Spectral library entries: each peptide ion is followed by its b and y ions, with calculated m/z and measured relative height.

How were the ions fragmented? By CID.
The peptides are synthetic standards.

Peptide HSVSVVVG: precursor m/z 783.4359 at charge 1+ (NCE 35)
Peak: 225.10 / 1.0 "b2"
Peak: 324.17 / 6.0 "b3"
Peak: 411.20 / 3.0 "b4"
Peak: 510.27 / 26.0 "b5"
Peak: 609.34 / 72.0 "b6"
Peak: 708.40 / 100.0 "b7"

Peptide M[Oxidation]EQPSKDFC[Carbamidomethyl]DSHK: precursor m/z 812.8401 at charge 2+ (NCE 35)
Peak: 277.09 / 4.6 "b2"
Peak: 371.20 / 23.1 "y3"
Peak: 405.14 / 46.1 "b3"
Peak: 486.23 / 3.1 "y4"
Peak: 570.23 / 4.6 "b9^2"
Peak: 589.23 / 3.1 "b5"
Peak: 610.77 / 16.9 "y10^2"
Peak: 646.26 / 12.3 "y5"
Peak: 671.26 / 4.6 "b11^2"
Peak: 674.80 / 30.8 "y11^2"
Peak: 717.32 / 15.4 "b6"
Peak: 739.79 / 20.0 "b12^2"
Peak: 793.33 / 49.2 "y6"
Peak: 832.35 / 23.1 "b7"
Peak: 908.36 / 36.9 "y7"
Peak: 979.42 / 4.6 "b8"
Peak: 1036.45 / 4.6 "y8"
Peak: 1123.48 / 3.1 "y9"
Peak: 1220.54 / 100.0 "y10"
Peak: 1254.48 / 41.5 "b10"
Peak: 1341.51 / 12.3 "b11"
Peak: 1478.57 / 3.1 "b12"

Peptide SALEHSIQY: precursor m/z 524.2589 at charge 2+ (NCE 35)
Peak: 159.08 / 2.0 "b2"
Peak: 182.08 / 33.0 "y1"
Peak: 272.16 / 1.0 "b3"
Peak: 310.14 / 18.0 "y2"
Peak: 369.69 / 3.0 "b7^2"
Peak: 401.20 / 1.0 "b4"
Peak: 433.72 / 71.0 "b8^2"
Peak: 445.22 / 11.0 "y7^2"
Peak: 510.26 / 2.0 "y4"
Peak: 538.26 / 2.0 "b5"
Peak: 625.29 / 2.0 "b6"
Peak: 647.31 / 2.0 "y5"
Peak: 738.38 / 38.0 "b7"
Peak: 776.36 / 3.0 "y6"
Peak: 866.44 / 100.0 "b8"
Peak: 889.44 / 6.0 "y7"

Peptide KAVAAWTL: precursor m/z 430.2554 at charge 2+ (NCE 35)
Peak: 132.10 / 18.0 "y1"
Peak: 200.14 / 1.0 "b2"
Peak: 233.15 / 63.0 "y2"
Peak: 299.21 / 20.0 "b3"
Peak: 314.18 / 2.0 "b6^2"
Peak: 364.71 / 31.0 "b7^2"
Peak: 370.24 / 22.0 "b4"
Peak: 419.23 / 97.0 "y3"
Peak: 441.28 / 100.0 "b5"
Peak: 490.27 / 6.0 "y4"
Peak: 561.30 / 12.0 "y5"
Peak: 627.36 / 81.0 "b6"
Peak: 660.37 / 3.0 "y6"
Peak: 728.41 / 96.0 "b7"

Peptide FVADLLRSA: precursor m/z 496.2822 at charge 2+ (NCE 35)
Peak: 177.09 / 4.0 "y2"
Peak: 247.14 / 27.0 "b2"
Peak: 318.18 / 7.0 "b3"
Peak: 333.19 / 17.0 "y3"
Peak: 373.21 / 1.0 "y7^2"
Peak: 408.24 / 9.0 "b7^2"
Peak: 422.75 / 2.0 "y8^2"
Peak: 433.21 / 9.0 "b4"
Peak: 446.27 / 26.0 "y4"
Peak: 451.76 / 11.0 "b8^2"
Peak: 546.29 / 13.0 "b5"
Peak: 559.36 / 15.0 "y5"
Peak: 659.38 / 8.0 "b6"
Peak: 674.38 / 22.0 "y6"
Peak: 745.42 / 100.0 "y7"
Peak: 815.48 / 15.0 "b7"
Peak: 844.49 / 3.0 "y8"

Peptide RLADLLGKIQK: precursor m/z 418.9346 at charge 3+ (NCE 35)
Peak: 147.11 / 6.0 "y1"
Peak: 258.68 / 4.0 "y4^2"
Peak: 275.17 / 2.0 "y2"
Peak: 287.19 / 15.0 "y5^2"
Peak: 341.23 / 2.0 "b3"
Peak: 343.73 / 21.0 "y6^2"
Peak: 370.23 / 2.0 "b7^2"
Peak: 388.26 / 13.0 "y3"
Peak: 400.27 / 75.0 "y7^2"
Peak: 456.26 / 89.0 "b4"
Peak: 457.79 / 2.0 "y8^2"
Peak: 490.82 / 8.0 "b9^2"
Peak: 516.35 / 6.0 "y4"
Peak: 549.85 / 1.0 "y10^2"
Peak: 554.85 / 26.0 "b10^2"
Peak: 569.34 / 100.0 "b5"
Peak: 573.37 / 85.0 "y5"
Peak: 682.42 / 15.0 "b6"
Peak: 686.46 / 13.0 "y6"
Peak: 739.45 / 7.0 "b7"
Peak: 867.54 / 1.0 "b8"